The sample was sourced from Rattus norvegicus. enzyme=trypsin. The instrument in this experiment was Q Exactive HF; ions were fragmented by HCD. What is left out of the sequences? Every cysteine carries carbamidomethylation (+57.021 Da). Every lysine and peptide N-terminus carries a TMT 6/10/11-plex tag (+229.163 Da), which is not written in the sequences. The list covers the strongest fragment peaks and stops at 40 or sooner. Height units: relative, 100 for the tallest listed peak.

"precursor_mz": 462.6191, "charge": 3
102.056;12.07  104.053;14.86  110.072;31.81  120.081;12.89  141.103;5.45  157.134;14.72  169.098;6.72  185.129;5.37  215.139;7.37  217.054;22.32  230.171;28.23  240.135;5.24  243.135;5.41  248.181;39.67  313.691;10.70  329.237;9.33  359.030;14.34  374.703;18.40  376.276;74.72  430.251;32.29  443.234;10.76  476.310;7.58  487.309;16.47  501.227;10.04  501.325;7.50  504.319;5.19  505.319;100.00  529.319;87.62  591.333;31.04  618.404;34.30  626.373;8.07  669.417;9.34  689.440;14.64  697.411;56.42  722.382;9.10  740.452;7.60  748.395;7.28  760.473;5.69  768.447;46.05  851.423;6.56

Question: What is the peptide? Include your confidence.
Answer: AEVPAALEK [0.99]

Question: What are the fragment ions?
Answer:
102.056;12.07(Imm-E)  104.053;14.86(unassigned)  110.072;31.81(unassigned)  120.081;12.89(unassigned)  141.103;5.45(PA-CO internal)  157.134;14.72(AL-CO internal)  169.098;6.72(PA internal)  185.129;5.37(AL internal)  215.139;7.37(LE-CO internal)  217.054;22.32(unassigned)  230.171;28.23(cleaved tag)  240.135;5.24(PAA internal)  243.135;5.41(LE internal)  248.181;39.67(unassigned)  313.691;10.70(unassigned)  329.237;9.33(unassigned)  359.030;14.34(unassigned)  374.703;18.40(unassigned)  376.276;74.72(y1)  430.251;32.29(b2)  443.234;10.76(unassigned)  476.310;7.58(unassigned)  487.309;16.47(y2-H2O)  501.227;10.04(unassigned)  501.325;7.50(a3)  504.319;5.19(unassigned)  505.319;100.00(y2)  529.319;87.62(b3)  591.333;31.04(unassigned)  618.404;34.30(y3)  626.373;8.07(b4)  669.417;9.34(a5)  689.440;14.64(y4)  697.411;56.42(b5)  722.382;9.10(unassigned)  740.452;7.60(a6)  748.395;7.28(unassigned)  760.473;5.69(y5)  768.447;46.05(b6)  851.423;6.56(unassigned)

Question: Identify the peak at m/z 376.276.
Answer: The annotation at m/z 376.276 is y1, which stands for the last residue (K), charge 1+.

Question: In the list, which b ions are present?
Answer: b2, b3, b4, b5 and b6.

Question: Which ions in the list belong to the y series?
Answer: y1, y2, y3, y4 and y5.